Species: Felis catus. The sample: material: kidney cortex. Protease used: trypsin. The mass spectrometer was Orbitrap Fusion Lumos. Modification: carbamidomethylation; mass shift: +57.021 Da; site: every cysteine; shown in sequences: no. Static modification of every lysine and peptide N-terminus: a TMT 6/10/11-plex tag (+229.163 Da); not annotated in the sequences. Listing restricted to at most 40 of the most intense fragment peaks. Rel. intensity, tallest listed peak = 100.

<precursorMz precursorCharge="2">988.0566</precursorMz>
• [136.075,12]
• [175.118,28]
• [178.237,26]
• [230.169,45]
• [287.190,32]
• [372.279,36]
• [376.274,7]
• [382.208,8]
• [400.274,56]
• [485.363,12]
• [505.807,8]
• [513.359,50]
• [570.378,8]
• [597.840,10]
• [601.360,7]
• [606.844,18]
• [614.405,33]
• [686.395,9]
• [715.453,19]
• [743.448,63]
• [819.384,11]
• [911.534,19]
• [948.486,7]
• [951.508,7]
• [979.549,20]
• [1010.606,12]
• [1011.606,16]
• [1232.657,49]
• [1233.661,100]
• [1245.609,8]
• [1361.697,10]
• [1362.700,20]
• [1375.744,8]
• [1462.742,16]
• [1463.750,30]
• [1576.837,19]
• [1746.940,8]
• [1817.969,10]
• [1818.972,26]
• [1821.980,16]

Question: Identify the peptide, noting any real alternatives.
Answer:
  GLLTEPAVNSYLLAER	high

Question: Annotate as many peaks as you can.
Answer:
- b5, 743.45
- b2, 400.27
- b3, 513.36
- y11, 1232.66
- intact tag, 230.17
- a2, 372.28
- b4, 614.41
- b1, 287.19
- y1, 175.12
- precursor-NH3 2+, 979.55
- b7, 911.53
- a5, 715.45
- y13, 1462.74
- imm(Y), 136.08
- b8, 1010.61
- a3, 485.36
- y12, 1361.70
- internal-PAVN, 382.21
- y5, 601.36